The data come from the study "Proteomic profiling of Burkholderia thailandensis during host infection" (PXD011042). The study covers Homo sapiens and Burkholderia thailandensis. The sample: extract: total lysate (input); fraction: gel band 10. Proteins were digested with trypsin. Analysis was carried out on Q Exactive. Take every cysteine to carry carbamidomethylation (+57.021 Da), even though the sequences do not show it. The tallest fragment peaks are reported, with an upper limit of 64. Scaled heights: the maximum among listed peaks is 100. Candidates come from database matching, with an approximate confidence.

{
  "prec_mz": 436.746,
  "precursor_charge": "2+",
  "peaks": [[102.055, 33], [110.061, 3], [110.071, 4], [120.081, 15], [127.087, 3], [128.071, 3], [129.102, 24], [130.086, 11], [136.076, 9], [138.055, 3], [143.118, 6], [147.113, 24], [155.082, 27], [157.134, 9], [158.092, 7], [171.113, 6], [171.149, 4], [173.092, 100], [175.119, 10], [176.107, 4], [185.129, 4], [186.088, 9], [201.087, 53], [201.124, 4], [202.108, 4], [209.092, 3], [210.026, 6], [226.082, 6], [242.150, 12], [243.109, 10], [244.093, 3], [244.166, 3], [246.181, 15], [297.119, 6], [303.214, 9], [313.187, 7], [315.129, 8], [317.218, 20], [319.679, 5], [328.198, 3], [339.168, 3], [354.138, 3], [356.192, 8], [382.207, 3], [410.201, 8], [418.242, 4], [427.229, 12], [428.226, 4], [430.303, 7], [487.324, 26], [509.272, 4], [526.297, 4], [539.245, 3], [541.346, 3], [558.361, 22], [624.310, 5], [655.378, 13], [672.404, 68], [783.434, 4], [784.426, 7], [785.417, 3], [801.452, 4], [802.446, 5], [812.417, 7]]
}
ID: AENAGLAVK
Conf.: confident, 99%
Modified residues: none
Monoisotopic mass: 871.4763 Da
Intensity explained: 74%
Bond coverage: 8 of 8
Measured neutral mass: 871.477 Da
Assignments: 147.11 -> y1 | 246.18 -> y2 | 317.22 -> y3 | 430.30 -> y4 | 487.32 -> y5 | 244.17 -> y5 2+ | 558.36 -> y6 | 672.40 -> y7 | 801.45 -> y8 | 201.09 -> b2 | 315.13 -> b3 | 129.10 -> y1-H2O | 130.09 -> y1-NH3 | 655.38 -> y7-NH3 | 783.43 -> y8-H2O | 784.43 -> y8-NH3 | 297.12 -> b3-H2O | 539.25 -> b6-NH3 | 173.09 -> a2 | 143.12 -> int. GL-CO | 157.13 -> int. LA-CO | 158.09 -> int. NA-CO | 171.11 -> int. GL | 185.13 -> int. LA | 186.09 -> int. NA | 226.08 -> int. EN-H2O | 242.15 -> int. AGL | 243.11 -> int. NAG | 244.09 -> int. EN | 313.19 -> int. AGLA | 356.19 -> int. NAGL | 102.06 -> imm E